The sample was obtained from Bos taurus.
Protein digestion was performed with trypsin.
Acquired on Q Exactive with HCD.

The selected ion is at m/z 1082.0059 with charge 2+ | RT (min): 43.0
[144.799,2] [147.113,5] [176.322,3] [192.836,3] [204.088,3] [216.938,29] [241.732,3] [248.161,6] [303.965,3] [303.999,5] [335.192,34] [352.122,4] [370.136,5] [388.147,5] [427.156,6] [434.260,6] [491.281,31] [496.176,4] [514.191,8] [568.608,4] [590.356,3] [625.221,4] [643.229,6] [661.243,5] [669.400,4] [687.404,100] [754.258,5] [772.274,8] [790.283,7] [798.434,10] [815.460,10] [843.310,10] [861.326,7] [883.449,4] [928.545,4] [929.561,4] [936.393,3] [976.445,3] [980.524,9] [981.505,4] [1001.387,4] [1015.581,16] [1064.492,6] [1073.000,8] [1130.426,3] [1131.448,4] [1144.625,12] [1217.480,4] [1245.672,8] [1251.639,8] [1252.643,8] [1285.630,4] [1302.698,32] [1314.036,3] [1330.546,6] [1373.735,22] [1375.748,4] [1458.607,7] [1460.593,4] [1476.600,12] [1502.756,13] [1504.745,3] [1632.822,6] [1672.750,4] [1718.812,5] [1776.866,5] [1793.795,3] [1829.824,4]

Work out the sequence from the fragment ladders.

Precursor m/z = 1082.0059, charge = 2+, neutral mass = 2161.997 Da.

y series, C-terminal end first, starting from the mass of water plus a proton (19.018):
y1 147.113: +128.095 = K
y2 248.161: +101.048 = T
y3 335.192: +87.031 = S
y4 434.260: +99.068 = V
y5 491.281: +57.021 = G
y6 590.356: +99.075 = V
y7 687.404: +97.048 = P
y8 815.460: +128.056 = Q
y9 928.545: +113.085 = L/I
y10 1015.581: +87.036 = S
y11 1144.625: +129.044 = E
y12 1245.672: +101.047 = T
y13 1302.698: +57.026 = G
y14 1373.735: +71.037 = A
Between the last y ion and the whole peptide (MH+): 789.27 = residues not identified by this step

We read the b series from the N-terminus, starting from a proton (1.007):
b ion 388.147: +387.140 = residues not identified by this step
b ion 661.243: +273.096 = a gap that may be C(+57.02) + L/I, or S + W (this step gives no order)
b ion 790.283: +129.040 = E
b ion 861.326: +71.043 = A
b ion 1476.600: +615.274 = residues not identified by this step

Reading, N- to C-terminus: <387.140><273.096>EAGTESLQPVGVSTK (unresolved stretches are given as masses). Leu and Ile weigh the same, so both are written L.

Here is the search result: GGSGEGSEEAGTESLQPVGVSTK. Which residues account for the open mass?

387.140: GGSGE, 387.139 by calculation
273.096: GSE, 273.096 by calculation
Calculated mass 2161.997 Da; observed 2161.997 Da.

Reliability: 99%
What each peak is: 147.113 = y1 | 248.161 = y2 | 335.192 = y3 | 434.260 = y4 | 491.281 = y5 | 590.356 = y6 | 687.404 = y7 | 815.460 = y8 | 928.545 = y9 | 1015.581 = y10 | 1144.625 = y11 | 1245.672 = y12 | 1302.698 = y13 | 1373.735 = y14 | 1502.756 = y15 | 388.147 = b5 | 661.243 = b8 | 790.283 = b9 | 861.326 = b10 | 1476.600 = b16 | 1672.750 = b18 | 669.400 = y7-H2O | 798.434 = y8-NH3 | 370.136 = b5-H2O | 427.156 = b6-H2O | 514.191 = b7-H2O | 643.229 = b8-H2O | 772.274 = b9-H2O | 843.310 = b10-H2O | 1001.387 = b12-H2O | 1130.426 = b13-H2O | 1330.546 = b15-H2O | 1458.607 = b16-H2O | 1073.000 = parent-H2O 2+